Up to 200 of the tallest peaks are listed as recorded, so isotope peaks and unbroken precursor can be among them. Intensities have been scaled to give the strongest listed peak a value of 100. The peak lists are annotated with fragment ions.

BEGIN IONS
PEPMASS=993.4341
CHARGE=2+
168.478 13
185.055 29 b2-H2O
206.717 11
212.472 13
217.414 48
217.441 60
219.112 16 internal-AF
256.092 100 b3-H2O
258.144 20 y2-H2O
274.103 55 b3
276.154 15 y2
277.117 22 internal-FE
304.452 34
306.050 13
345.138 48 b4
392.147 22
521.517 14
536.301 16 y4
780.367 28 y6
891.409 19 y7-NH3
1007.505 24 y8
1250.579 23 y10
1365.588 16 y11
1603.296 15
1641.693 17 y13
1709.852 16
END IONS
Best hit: DSAAFEDNEVQDEFLEK (probable)
Monoisotopic mass: 1984.8538 Da
Mass error: -0.1 ppm
Intensity explained: 63%
Bond coverage: 8 of 16
Observed mass: 1984.854 Da
Order taken from the database: D1-A3, F5-E6, N8-E9, V10-Q11, D12-E13, F14-L15, E16-K17

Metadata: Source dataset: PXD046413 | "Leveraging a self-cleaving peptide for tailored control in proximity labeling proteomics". The sample is from Homo sapiens. Conditions of this sample: material: cells; extract: streptavidin pull-down of biotinylated proteins. Proteolysis was carried out with trypsin. Mass spectrometer: Q Exactive HF. Fragment peaks have been charge-reduced to 1+ wherever their charge could be determined.